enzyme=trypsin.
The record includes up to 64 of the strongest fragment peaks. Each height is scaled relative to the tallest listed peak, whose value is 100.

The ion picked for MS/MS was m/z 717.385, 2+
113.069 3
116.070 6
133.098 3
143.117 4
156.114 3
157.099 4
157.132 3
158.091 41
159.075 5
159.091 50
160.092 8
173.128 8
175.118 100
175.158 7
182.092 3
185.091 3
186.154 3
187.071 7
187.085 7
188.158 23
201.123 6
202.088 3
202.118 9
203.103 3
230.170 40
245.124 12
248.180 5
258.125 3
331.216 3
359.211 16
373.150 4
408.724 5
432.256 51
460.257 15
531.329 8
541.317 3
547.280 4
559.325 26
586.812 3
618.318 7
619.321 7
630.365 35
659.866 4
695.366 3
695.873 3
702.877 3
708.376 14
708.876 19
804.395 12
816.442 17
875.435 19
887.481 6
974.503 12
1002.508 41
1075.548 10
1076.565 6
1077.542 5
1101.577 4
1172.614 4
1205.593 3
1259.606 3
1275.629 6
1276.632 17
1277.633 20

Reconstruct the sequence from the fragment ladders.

Neutral precursor mass: 1432.755 Da, from m/z 717.385 at charge 2+.

From a start of water plus a proton (19.018), the y ions read from the C-terminal end:
y1 175.118: +156.100 = R
y 432.256: +257.138 = maybe R + T; order not shown
y 547.280: +115.024 = D
y 618.318: +71.038 = A
y 804.395: +186.077 = W
y 875.435: +71.040 = A
y 974.503: +99.068 = V
y 1075.548: +101.045 = T
From: last y ion; to: whole peptide (MH+); difference: 358.21 = E with the terminal +229.16

b ions read from the N-terminal end; the starting point is a proton (1.007):
b1 359.211: +358.204 = E with the terminal +229.16
b2 460.257: +101.046 = T
b3 559.325: +99.068 = V
b4 630.365: +71.040 = A
b5 816.442: +186.077 = W
b6 887.481: +71.039 = A
b7 1002.508: +115.027 = D
b8 1101.577: +99.069 = V
b9 1172.614: +71.037 = A
Last b ion to MH+ minus water: 243.14 = maybe R + S; order not shown

From b 1172.614, y 175.118 and the neutral mass: 87.04 = S

The assignment is [+229.1629]-ETVAWADVASR, and calculation gives its mass as 1432.751 Da.

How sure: very strong
Peaks accounted for: 158.091: y1-NH3 | 159.075: AS internal | 159.091: immonium W | 173.128: TV-CO internal | 175.118: y1 | 187.071: AD internal | 201.123: TV internal | 230.170: cleaved tag | 245.124: y2-NH3 | 258.125: AW internal | 331.216: a1 | 359.211: b1 | 373.150: WAD internal | 432.256: y4 | 460.257: b2 | 531.329: a3 | 541.317: b3-H2O | 547.280: y5 | 559.325: b3 | 618.318: y6 | 630.365: b4 | 708.376: precursor-H2O 2+ | 708.876: precursor-NH3 2+ | 804.395: y7 | 816.442: b5 | 875.435: y8 | 887.481: b6 | 974.503: y9 | 1002.508: b7 | 1075.548: y10 | 1101.577: b8 | 1172.614: b9